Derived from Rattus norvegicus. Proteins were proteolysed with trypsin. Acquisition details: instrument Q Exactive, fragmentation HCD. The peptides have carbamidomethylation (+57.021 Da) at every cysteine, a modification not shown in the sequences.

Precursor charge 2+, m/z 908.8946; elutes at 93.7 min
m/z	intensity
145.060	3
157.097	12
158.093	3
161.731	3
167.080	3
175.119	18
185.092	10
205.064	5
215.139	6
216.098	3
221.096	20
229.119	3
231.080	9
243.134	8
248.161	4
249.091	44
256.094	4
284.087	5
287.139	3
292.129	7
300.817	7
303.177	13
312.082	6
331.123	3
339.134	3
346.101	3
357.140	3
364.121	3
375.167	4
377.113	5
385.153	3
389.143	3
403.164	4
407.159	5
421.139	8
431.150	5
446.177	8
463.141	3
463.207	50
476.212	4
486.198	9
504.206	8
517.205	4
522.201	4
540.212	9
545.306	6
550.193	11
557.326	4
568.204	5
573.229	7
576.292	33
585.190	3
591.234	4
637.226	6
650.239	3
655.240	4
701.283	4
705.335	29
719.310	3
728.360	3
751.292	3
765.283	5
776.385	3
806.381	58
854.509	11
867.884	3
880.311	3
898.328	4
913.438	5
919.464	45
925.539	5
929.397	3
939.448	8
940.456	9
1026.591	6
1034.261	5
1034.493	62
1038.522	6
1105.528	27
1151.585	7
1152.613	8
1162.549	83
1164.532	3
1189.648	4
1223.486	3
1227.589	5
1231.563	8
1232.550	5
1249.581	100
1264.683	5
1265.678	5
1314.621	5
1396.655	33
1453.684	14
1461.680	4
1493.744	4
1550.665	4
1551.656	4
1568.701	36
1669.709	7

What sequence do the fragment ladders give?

Converting the precursor at m/z 908.8946 (2+) to neutral mass gives 1815.775 Da.

The y ions, taken from the C-terminus, build up from water plus a proton (19.018):
y1 175.119: +156.101 = R
y2 303.177: +128.058 = Q
y3 463.207: +160.030 = C(+57.02)
y4 576.292: +113.085 = L/I
y5 705.335: +129.043 = E
y6 806.381: +101.046 = T
y7 919.464: +113.083 = L/I
y8 1034.493: +115.029 = D
y9 1105.528: +71.035 = A
y10 1162.549: +57.021 = G
y11 1249.581: +87.032 = S
y12 1396.655: +147.074 = F
y13 1453.684: +57.029 = G
y14 1568.701: +115.017 = a gap consistent with D
The last y ion falls 248.08 short of MH+, which corresponds to a gap (could be M(+15.99) + T, in either order)

With a proton (1.007) as the starting point, the b ladder from the N-terminus reads:
b2 249.091: +248.084 = a gap (could be M(+15.99) + T, in either order)
b3 364.121: +115.030 = a gap consistent with D
b4 421.139: +57.018 = G
b5 568.204: +147.065 = F
b6 655.240: +87.036 = S
b 898.328: +243.088 = a gap (could be D + Q, or E + N, or G + W, in either order)

Putting the steps together: <gap 248.084><gap 115.030>GFSGADLTELCQR. This is not a full sequence. Mass does not tell L from I, so L stands for either.

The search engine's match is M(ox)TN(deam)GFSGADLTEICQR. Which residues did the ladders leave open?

The gap of 248.084 is M(ox)T, calculated 248.083.
The gap of 115.030 is N(deam), calculated 115.027.
Peptide mass: 1815.777 Da (calculated).

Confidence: 0.99
Fragment ions: 175.119 [y1]; 303.177 [y2]; 463.207 [y3]; 576.292 [y4]; 705.335 [y5]; 806.381 [y6]; 919.464 [y7]; 1034.493 [y8]; 1105.528 [y9]; 1162.549 [y10]; 1249.581 [y11]; 1396.655 [y12]; 1453.684 [y13]; 1568.701 [y14]; 249.091 [b2]; 364.121 [b3]; 421.139 [b4]; 568.204 [b5]; 655.240 [b6]; 898.328 [b9]; 158.093 [y1-NH3]; 446.177 [y3-NH3]; 1231.563 [y11-H2O]; 1232.550 [y11-NH3]; 1551.656 [y14-NH3]; 185.092 [b2-CH4SO]; 231.080 [b2-H2O]; 346.101 [b3-H2O]; 357.140 [b4-CH4SO]; 504.206 [b5-CH4SO]; 550.193 [b5-H2O]; 637.226 [b6-H2O]; 765.283 [b8-H2O]; 880.311 [b9-H2O]; 1223.486 [b12-H2O]; 221.096 [a2]; 540.212 [a5]; 145.060 [SG internal]; 215.139 [LT internal]; 216.098 [SGA internal]; 229.119 [DL internal]; 243.134 [EI internal]; 292.129 [GFS internal]; 331.123 [SGAD internal]; 385.153 [EIC-H2O internal]; 403.164 [EIC internal]; 407.159 [N(deam)GFS internal]